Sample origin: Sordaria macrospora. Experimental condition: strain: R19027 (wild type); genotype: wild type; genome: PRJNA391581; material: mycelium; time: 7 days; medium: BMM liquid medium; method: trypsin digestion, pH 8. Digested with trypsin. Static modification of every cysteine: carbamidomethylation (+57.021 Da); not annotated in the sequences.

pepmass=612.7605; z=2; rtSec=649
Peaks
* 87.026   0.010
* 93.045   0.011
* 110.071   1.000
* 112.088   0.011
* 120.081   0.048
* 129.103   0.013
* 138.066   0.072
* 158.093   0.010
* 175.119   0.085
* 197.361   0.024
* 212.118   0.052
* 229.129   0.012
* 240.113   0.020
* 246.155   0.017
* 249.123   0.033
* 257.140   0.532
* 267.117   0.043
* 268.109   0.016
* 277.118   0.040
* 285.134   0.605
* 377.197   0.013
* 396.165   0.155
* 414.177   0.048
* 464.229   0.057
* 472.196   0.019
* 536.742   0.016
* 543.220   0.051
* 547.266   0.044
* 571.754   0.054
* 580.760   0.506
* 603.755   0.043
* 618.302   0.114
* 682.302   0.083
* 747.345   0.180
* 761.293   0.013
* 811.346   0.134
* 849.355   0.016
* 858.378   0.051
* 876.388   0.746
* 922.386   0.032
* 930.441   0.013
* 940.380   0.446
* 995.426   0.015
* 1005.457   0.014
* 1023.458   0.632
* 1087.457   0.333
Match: HFEEAM[+15.9949]SMAR (confidence 99%)
Formula: C50H77N15O17S2 | Calculated mass: 1223.5063 Da | Cleavages seen: 8 of 9 | Protein: CDC48 protein (SMACR_00109, A0A8S8ZNS3) | Protein positions: 758-767 | Taxon: Sordaria macrospora | Precursor neutral mass: 1223.506 Da | Residues the ladder does not order: A5-M6
Interpreted peaks: 110.07 imm. H; 112.09 imm. R-17; 120.08 imm. F; 158.09 y1-17; 175.12 y1; 229.13 y2-17; 246.16 y2; 249.12 int(FE-28); 257.14 a2; 277.12 int(FE); 285.13 b2; 377.20 y3; 396.17 b3-18; 414.18 b3; 464.23 y4; 543.22 b4; 547.27 y5-64; 580.76 p-64^2; 603.76 p-18^2; 618.30 y6-64; 682.30 y6; 747.35 y7-64; 761.29 b6; 811.35 y7; 876.39 y8-64; 940.38 y8; 1023.46 y9-64; 1087.46 y9